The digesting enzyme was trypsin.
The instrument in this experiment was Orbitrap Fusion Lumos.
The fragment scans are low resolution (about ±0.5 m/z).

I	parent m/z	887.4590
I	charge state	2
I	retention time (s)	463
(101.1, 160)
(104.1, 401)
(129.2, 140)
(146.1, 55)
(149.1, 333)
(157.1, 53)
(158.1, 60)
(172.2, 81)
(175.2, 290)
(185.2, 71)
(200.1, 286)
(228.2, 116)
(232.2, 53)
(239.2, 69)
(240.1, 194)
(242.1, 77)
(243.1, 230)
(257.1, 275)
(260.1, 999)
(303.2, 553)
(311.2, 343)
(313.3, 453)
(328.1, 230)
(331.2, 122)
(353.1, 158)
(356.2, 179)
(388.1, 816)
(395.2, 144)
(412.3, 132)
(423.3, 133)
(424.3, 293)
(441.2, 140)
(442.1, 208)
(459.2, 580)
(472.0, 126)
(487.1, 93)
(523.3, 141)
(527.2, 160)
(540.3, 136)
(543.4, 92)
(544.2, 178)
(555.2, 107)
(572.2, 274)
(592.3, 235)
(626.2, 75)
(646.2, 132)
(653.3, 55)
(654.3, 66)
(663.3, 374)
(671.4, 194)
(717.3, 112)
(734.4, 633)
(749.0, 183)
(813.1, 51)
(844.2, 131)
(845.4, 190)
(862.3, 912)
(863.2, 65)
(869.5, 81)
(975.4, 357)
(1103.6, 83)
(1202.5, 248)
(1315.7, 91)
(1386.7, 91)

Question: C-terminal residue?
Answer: Arginine, written R.

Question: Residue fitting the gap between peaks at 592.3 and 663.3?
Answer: The gap equals 71.0 and corresponds to alanine (A), which has a residue mass of 71.0.

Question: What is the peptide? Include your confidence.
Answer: MQQALVQLQAAC[Carbamidomethyl]EKR
How sure: 0.99

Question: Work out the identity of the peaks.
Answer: {"y1-H2O": 157.1, "y1-NH3": 158.1, "y1": 175.2, "a2": 232.2, "b2-H2O": 242.1, "b2-NH3": 243.1, "b2": 260.1, "y2": 303.2, "b3": 388.1, "b4-H2O": 441.2, "b4-NH3": 442.1, "b4": 459.2, "y9-H2O^2": 543.4, "a5": 544.2, "b5-NH3": 555.2, "b5": 572.2, "y4": 592.3, "y5-NH3": 646.2, "b6-H2O": 653.3, "b6-NH3": 654.3, "y5": 663.3, "b6": 671.4, "y6-NH3": 717.3, "y6": 734.4, "y13-H2O^2": 749.0, "y14-H2O^2": 813.1, "y7-NH3": 845.4, "y7": 862.3, "y7 13C": 863.2, "y8": 975.4, "y9": 1103.6, "y10": 1202.5, "y11": 1315.7, "y12": 1386.7}